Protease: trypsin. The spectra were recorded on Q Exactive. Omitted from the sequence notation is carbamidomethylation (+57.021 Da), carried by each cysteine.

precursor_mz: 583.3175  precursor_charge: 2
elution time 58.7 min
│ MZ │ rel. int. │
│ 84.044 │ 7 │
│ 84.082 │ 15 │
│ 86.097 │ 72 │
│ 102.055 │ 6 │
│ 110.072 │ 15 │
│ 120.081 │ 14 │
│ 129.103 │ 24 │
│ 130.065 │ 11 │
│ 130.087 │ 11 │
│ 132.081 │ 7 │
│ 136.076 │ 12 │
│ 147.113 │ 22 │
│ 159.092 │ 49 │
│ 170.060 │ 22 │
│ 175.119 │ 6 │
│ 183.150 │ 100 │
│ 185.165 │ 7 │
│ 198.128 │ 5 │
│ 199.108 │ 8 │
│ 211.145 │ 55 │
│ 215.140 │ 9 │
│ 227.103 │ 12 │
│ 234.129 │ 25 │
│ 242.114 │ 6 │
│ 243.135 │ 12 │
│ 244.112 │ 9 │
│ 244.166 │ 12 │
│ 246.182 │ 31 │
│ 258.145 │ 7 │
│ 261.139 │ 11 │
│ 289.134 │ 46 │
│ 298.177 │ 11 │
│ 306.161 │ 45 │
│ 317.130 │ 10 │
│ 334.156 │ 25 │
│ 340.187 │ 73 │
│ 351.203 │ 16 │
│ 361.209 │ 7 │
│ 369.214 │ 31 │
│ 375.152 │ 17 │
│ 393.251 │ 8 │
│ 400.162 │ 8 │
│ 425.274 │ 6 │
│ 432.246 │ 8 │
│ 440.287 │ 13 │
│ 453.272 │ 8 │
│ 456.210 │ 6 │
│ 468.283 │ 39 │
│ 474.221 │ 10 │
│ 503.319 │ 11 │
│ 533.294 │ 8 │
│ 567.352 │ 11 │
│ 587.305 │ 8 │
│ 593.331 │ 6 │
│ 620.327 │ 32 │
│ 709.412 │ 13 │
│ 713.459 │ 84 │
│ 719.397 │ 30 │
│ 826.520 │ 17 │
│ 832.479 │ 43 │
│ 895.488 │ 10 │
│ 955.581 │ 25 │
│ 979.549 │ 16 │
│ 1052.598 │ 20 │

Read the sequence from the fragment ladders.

A neutral mass of 1164.620 Da follows from the precursor at m/z 583.3175 with charge 2+.

y series, C-terminal end first, starting from the mass of water plus a proton (19.018):
y1 147.113: +128.095 = K
y2 246.182: +99.069 = V
y3 361.209: +115.027 = D
y4 432.246: +71.037 = A
y5 533.294: +101.048 = T
y6 620.327: +87.033 = S
y7 719.397: +99.070 = V
y8 832.479: +113.082 = L/I
y9 979.549: +147.070 = F
From the end of the y ladder to the whole peptide (MH+): 186.08 = W

The spectrum matches WFLVSTADVK, whose calculated mass is 1164.618 Da. The masses do not tell L from I, so that choice is not read from the ladders.

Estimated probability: 99%
Peak labels:
147.113 → y(1) +K
246.182 → y(2) +V
361.209 → y(3) +D
432.246 → y(4) +A
533.294 → y(5) +T
620.327 → y(6) +S
719.397 → y(7) +V
832.479 → y(8) +L
979.549 → y(9) +F
334.156 → b(2) +WF
129.103 → y(1)-H2O
130.087 → y(1)-NH3
258.145 → y(5)-H2O^2
306.161 → a(2)
375.152 → internal-STAD
84.082 → immonium K-NH3
86.097 → immonium L/I
120.081 → immonium F
159.092 → immonium W